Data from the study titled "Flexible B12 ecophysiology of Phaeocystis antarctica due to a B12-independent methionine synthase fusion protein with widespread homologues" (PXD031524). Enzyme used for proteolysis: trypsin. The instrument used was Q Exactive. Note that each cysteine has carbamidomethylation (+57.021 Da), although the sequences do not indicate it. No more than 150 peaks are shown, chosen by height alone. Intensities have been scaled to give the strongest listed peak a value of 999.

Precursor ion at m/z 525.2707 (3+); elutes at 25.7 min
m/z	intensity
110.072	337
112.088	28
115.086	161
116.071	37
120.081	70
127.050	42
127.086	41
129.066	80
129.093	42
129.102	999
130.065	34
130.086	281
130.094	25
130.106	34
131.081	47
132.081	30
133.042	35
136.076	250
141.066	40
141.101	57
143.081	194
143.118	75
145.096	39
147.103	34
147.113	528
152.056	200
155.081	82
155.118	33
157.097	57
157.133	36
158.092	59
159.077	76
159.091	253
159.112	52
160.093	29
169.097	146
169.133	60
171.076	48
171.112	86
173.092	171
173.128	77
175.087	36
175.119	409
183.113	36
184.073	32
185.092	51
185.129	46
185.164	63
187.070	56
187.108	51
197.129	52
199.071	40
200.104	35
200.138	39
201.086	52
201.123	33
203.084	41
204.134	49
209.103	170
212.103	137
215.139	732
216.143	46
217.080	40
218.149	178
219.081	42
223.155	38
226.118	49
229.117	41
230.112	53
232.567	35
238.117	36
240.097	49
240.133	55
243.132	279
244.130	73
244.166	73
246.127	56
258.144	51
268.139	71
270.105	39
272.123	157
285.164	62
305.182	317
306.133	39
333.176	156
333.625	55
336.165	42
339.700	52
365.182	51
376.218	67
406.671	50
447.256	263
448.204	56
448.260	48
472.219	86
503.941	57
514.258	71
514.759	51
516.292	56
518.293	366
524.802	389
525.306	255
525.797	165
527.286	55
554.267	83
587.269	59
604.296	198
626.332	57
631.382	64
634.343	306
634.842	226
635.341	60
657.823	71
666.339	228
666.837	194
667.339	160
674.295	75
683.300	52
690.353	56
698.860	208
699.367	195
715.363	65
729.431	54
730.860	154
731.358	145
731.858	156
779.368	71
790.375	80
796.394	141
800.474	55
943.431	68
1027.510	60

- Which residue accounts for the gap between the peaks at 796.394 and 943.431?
  Delta = 147.037; match: methionine (M) with oxidation (residue mass 147.035).

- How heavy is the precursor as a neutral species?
  1572.790 Da = 3 × (m/z − 1.00728).

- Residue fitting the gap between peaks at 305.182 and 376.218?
  Observed difference: 71.036. Matching residue: alanine (A). Residue mass: 71.037.

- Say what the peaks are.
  {"147.113": "y1 +K", "218.149": "y2 +A", "305.182": "y3 +S", "376.218": "y4 +A", "447.256": "y5 +A", "518.293": "y6 +A", "631.382": "y7 +L", "666.339": "y13++", "730.860": "y14++ +E", "243.132": "b2 +LE", "796.394": "b7", "943.431": "b8 +M(+15.99)", "472.219": "b8++", "129.102": "y1-H2O", "130.086": "y1-NH3", "200.138": "y2-H2O", "201.123": "y2-NH3", "634.343": "y13-CH4SO++", "657.823": "y13-NH3++", "698.860": "y14-CH4SO++", "779.368": "b7-NH3", "215.139": "a2", "503.941": "precursor-CH4SO+++", "212.103": "internal-AAS-H2O", "230.112": "internal-AAS", "112.088": "imm(R-NH3)", "216.143": "a2 isotope", "448.260": "y5 isotope", "634.842": "y13-CH4SO++ isotope", "635.341": "y13-CH4SO++ 2nd isotope", "666.837": "y13++ isotope", "667.339": "y13++ 2nd isotope", "699.367": "y14-CH4SO++ isotope", "731.358": "y14++ isotope", "731.858": "y14++ 2nd isotope"}

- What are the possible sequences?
  LEQRPGDM(+15.99)LAAASAK, confident, 99%

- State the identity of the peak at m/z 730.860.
  That's y14++ at m/z 730.860, in other words the last 14 residues (EQRPGDMLAAASAK), charge 2+.

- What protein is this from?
  S1 motif domain-containing protein (PANT1444_LOCUS93, A0A7S0DUL3), residues 308 to 322.

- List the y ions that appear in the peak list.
  y1, y2, y3, y4, y5, y6, y7, y13 and y14.